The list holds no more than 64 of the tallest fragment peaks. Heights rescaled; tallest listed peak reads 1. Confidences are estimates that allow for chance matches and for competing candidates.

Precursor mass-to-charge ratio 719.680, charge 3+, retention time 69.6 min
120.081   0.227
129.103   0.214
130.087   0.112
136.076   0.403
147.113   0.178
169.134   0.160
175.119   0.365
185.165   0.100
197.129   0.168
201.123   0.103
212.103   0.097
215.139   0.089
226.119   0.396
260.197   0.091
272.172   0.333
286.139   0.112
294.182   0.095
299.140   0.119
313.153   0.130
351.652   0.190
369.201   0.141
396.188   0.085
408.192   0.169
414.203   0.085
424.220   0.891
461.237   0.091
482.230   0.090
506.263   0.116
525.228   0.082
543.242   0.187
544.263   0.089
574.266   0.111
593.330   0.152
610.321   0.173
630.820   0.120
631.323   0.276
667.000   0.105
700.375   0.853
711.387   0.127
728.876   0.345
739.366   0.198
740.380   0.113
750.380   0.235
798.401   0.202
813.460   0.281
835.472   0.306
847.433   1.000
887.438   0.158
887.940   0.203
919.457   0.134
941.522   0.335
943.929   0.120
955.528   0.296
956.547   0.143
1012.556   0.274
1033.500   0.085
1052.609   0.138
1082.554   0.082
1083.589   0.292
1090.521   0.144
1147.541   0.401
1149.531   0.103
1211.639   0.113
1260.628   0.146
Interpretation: [Carbamyl]-NPQSTEPVLGGGEPPFHGHR via the M+1 peak
Estimated confidence: highly likely, 90%
PTMs: carbamylation on the N-terminus | Molecular formula: C93H138N30O30 | Calculated monoisotopic mass: 2155.0195 Da | Share of listed intensity explained: 39% | Protein match: Haloacid dehalogenase-like hydrolase domain-containing 5 (HDHD5, Q9BXW7) | Order taken from the database: P2-Q3, S4-E6, P7-V8, G12-E13, P15-F16, G18-H19
Labelled peaks: y1 (175.119), y3 (369.201), y4 (506.263), y6 (750.380), y7 (847.433), y7²⁺ (424.220), y9 (1033.500), y10 (1090.521), y11 (1147.541), y12 (1260.628), y12²⁺ (630.820), y14²⁺ (728.876), y17²⁺ (887.438), y19³⁺ (667.000), PQS internal (313.153), PQSTE internal (543.242), imm. F (120.081), y12²⁺ M+1 (631.323), y17²⁺ M+1 (887.940)

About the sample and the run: The biological material was derived from Homo sapiens. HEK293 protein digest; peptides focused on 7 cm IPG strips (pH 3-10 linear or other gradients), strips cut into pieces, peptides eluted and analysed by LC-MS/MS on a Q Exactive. Sample conditions: run type: fraction series; strain: HEK293; material: cells; dose: 250 µg peptide; fraction: 04. The protein sample was treated with trypsin for digestion. The technique used to fragment the peptides was HCD.